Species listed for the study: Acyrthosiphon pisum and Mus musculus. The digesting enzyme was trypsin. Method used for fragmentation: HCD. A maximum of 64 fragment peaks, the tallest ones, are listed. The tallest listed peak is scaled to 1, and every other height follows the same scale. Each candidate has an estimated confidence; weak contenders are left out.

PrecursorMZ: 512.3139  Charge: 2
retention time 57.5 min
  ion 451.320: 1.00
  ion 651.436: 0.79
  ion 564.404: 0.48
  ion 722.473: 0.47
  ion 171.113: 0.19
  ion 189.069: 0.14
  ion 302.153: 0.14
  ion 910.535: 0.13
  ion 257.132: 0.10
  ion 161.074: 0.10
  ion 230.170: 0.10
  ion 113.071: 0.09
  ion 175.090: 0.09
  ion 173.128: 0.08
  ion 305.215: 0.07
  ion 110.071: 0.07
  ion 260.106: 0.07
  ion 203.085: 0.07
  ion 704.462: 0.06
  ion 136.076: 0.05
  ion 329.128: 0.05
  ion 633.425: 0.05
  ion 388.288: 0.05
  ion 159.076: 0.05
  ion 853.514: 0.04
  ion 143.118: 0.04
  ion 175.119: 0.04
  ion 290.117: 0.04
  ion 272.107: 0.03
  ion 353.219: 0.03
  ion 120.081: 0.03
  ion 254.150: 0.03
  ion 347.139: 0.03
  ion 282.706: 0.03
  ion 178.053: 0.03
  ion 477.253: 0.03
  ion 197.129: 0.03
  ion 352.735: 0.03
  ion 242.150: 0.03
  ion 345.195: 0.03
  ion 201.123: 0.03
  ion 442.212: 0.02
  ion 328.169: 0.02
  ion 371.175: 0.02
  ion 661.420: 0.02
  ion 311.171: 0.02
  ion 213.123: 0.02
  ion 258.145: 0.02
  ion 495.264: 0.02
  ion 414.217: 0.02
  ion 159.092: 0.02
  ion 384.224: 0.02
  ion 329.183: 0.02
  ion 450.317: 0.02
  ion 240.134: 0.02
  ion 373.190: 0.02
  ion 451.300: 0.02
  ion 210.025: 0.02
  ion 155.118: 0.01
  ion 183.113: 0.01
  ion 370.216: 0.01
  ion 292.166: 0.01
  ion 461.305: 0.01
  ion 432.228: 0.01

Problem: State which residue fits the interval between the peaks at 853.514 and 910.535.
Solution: The residue matching the gap of 57.021 is glycine (G), residue mass 57.021.

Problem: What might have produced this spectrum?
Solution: IGMASLK[+304.2071]
Confidence in the match: 98%

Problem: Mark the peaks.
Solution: y1 +K[+304.2071] at 451.320; y2 +L at 564.404; y3 +S at 651.436; y4 +A at 722.473; y5 +M at 853.514; y6 +G at 910.535; b2 +IG at 171.113; b3 +M at 302.153; b4 +A at 373.190; y3-H2O at 633.425; y4-H2O at 704.462; y4-H2O^2+ at 352.735; b5-H2O at 442.212; a2 at 143.118; a4 at 345.195; internal AS at 159.076; internal GM-CO at 161.074; internal SL-CO at 173.128; internal MA-CO at 175.090; internal SL-H2O at 183.113; internal GM at 189.069; internal SL at 201.123; internal MA at 203.085; internal GMA at 260.106; internal MAS-H2O at 272.107; internal MAS at 290.117; internal GMAS at 347.139; intact tag at 305.215

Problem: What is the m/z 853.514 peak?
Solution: m/z 853.514 corresponds to y5, i.e. the last 5 residues (MASLK), charge 1+.

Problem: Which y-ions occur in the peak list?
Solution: y1, y2, y3, y4, y5 and y6.